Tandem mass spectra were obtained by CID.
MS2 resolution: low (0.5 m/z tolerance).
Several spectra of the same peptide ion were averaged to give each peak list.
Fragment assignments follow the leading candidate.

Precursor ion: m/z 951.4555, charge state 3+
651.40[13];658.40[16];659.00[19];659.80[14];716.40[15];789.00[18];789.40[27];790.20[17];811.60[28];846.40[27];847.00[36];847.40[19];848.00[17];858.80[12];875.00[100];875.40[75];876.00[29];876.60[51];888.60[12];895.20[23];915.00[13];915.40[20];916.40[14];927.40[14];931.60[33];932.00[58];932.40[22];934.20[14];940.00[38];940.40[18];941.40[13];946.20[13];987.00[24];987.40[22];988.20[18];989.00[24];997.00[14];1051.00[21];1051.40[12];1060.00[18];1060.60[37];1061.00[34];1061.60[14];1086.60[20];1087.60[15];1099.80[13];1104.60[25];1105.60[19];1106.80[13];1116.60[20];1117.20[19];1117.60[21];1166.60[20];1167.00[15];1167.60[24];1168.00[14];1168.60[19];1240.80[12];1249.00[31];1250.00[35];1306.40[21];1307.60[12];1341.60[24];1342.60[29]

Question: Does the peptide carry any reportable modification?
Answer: Yes, the peptide bears carbamidomethylation on C13.

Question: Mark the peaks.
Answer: 651.40: y5; 875.00: y15²⁺; 931.60: y16²⁺ +I; 1060.00: y18²⁺ +EQ; 1116.60: y19²⁺ +L; 1167.00: y20²⁺ +T; 1249.00: y21²⁺ +Y; 1306.40: y22²⁺ +D; 1341.60: y23²⁺ +A; 1104.60: b10; 716.40: b7-H2O; 1086.60: b10-H2O; 789.00: y13²⁺ or b15-H2O²⁺; 1087.60: b10-H2O M+1; 1105.60: b10 M+1

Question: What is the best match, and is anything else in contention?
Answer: AVADYTLEQIGDC[Carbamidomethyl]TGNQEHVYLSLR - firm, 99%

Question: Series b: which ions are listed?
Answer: b10.

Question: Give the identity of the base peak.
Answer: Ion y15²⁺ is the peak at m/z 875.00: the last 15 residues (GDCTGNQEHVYLSLR), charge 2+.